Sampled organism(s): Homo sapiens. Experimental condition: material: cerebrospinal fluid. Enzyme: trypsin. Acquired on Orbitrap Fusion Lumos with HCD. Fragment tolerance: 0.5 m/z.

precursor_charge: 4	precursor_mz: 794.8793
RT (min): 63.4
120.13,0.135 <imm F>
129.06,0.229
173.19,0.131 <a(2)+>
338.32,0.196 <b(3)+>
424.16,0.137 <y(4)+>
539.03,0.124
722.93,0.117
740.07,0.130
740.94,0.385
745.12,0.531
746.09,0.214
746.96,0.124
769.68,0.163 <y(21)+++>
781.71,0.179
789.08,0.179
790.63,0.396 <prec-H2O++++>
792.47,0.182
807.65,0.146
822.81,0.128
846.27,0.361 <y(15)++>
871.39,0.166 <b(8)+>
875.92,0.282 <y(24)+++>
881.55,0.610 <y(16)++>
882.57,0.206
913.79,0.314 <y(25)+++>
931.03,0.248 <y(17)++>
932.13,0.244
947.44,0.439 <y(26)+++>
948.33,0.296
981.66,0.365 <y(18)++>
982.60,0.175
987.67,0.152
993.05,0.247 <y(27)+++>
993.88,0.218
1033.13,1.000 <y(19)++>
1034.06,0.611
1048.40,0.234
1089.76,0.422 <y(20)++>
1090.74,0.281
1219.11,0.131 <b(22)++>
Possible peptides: {"SLHTLFGDKLCTVATLRETYGEMADCCAK": "very strong, 99%"}
Chemical formula: C135H218N36O44S4
Bond coverage: 13 of 28
Organism: Homo sapiens
Precursor neutral mass: 3175.488 Da